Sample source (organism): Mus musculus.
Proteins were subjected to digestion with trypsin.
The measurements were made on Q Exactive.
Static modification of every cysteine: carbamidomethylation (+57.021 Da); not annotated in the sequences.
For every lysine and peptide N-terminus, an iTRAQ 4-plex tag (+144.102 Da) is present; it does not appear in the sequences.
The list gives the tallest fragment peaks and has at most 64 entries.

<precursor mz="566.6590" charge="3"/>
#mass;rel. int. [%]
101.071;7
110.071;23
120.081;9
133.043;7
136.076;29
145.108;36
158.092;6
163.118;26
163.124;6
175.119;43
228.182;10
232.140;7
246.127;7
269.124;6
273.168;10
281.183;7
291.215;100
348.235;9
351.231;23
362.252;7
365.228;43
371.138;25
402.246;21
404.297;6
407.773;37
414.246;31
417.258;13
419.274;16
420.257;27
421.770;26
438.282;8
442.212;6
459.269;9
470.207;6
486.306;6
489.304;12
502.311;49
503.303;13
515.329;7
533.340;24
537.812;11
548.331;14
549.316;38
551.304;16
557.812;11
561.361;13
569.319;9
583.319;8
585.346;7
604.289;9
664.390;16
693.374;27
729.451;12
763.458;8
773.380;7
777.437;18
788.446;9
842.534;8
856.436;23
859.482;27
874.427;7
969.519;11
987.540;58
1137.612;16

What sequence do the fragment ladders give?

Precursor at m/z 566.6590 and 3+, hence neutral mass 1696.955 Da.

y ladder (C-terminus first), start = water + proton (19.018):
y1 291.215: +272.197 = K(+144.10)
y2 420.257: +129.042 = E
y3 533.340: +113.083 = L/I
y4 693.374: +160.034 = C(+57.02)
y5 856.436: +163.062 = Y
y6 969.519: +113.083 = L/I
y8 1137.612: +168.093 = possibly A + P (order not shown)
MH+ - last y ion: 560.35 = a stretch that the mass alone does not identify

Starting from a proton (1.007), the b series reads from the N-terminus:
b1 232.140: +231.133 = S with the terminal +144.10
b3 561.361: +329.221 = possibly G + K(+144.10) (order not shown)
b5 729.451: +168.090 = possibly A + P (order not shown)
b6 842.534: +113.083 = L/I

The steps fix S{329.221}{168.090}LYCLEK, where a mass stands for residues that they leave open. Leu and Ile weigh the same, so both are written L.

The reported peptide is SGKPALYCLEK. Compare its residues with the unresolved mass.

- GK[+144.1021]: calculated 329.218, observed 329.221
- PA: calculated 168.090, observed 168.090
The whole peptide comes to 1696.955 Da, against 1696.955 measured.

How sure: 99%
Identified fragments:
ion	m/z
immonium C(cam)	133.04
immonium Y	136.08
intact tag	145.11
b1	232.14
b3²⁺	281.18
y1	291.22
b5²⁺	365.23
y2-H2O	402.25
y2	420.26
b6²⁺	421.77
b7²⁺	503.30
y3-H2O	515.33
y3	533.34
b3	561.36
b8²⁺	583.32
y4	693.37
b5	729.45
b6	842.53
y5	856.44
y6	969.52
y8	1137.61